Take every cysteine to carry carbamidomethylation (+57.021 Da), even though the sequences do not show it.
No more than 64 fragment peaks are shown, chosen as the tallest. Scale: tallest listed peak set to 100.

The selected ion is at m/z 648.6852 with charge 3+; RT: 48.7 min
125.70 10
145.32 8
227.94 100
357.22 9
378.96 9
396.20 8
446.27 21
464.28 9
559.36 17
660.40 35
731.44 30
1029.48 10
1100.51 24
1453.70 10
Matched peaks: y4 (446.27), y5 (559.36), y6 (660.40), y7 (731.44), b9 (1029.48), b10 (1100.51), y7-H2O^2+ (357.22)
Candidate: FVTHVSDWGALATISALR, good
Elemental formula: C89H138N24O25
Calculated mass: 1943.0265 Da
Error: +3.7 ppm
Source protein: Protein CREG1 isoform X1 (Creg1, A0AAX6Q4I6)
Organism: Heterocephalus glaber
Observed mass: 1943.034 Da
Order not fixed by the main ion series: F1-G9, S15-R18

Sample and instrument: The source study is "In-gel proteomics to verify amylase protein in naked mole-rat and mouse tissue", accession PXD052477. The study's record names Mus musculus and Heterocephalus glaber. Sample details: extract: in-gel tryptic digest. The proteins were cleaved with trypsin. The fragmentation method was HCD, and the measurements were made on Orbitrap Exploris 480.